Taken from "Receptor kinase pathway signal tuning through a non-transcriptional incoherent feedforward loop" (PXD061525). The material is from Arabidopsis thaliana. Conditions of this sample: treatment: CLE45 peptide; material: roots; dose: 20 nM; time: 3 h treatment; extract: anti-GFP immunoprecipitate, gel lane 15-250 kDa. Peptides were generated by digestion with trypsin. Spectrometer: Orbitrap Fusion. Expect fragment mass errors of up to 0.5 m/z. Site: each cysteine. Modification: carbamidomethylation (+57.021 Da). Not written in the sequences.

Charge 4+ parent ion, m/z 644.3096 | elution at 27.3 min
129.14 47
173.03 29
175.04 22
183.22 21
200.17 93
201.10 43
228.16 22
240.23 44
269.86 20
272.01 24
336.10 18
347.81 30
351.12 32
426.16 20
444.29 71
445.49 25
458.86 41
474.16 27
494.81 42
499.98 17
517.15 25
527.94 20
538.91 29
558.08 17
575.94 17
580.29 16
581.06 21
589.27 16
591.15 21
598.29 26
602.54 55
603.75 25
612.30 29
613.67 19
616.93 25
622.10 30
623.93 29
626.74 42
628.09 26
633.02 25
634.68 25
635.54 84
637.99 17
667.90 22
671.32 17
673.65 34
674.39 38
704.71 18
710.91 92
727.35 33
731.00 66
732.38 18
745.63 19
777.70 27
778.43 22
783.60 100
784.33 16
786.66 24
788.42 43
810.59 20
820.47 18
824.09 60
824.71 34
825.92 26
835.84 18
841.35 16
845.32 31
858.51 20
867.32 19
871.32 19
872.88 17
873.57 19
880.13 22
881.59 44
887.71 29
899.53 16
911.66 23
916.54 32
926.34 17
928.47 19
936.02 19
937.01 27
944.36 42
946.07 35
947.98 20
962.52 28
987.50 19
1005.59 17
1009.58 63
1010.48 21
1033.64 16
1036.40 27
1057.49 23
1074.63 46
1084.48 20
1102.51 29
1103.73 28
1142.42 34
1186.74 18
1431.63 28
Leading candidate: NLTVEKQDGEGEATDAKNETPAEK
Confidence: very strong
PTMs: none
Molecular formula: C105H172N30O45
Precursor mass error: +0.0 ppm
Share of listed intensity explained: 28%
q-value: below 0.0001
Measured neutral mass: 2573.209 Da
Order not shown by the fragments: N1-L2, T3-E5, K6-Q7, G9-E10, G11-E12, E19-T20, P21-K24
Matched peaks: y1-H2O 129.14, a2 200.17, b2 228.16, y4 444.29, y8++ 458.86, b10++ 558.08, y11++ 602.54, y12++ 637.99, y19+++ 673.65, y6 674.39, y14++ 731.00, y7 788.42, y16++ 824.09, y17++ 881.59, y8-NH3 899.53, y8 916.54, b8 928.47, y9 987.50, y19++ 1009.58, y10-H2O 1084.48, y10 1102.51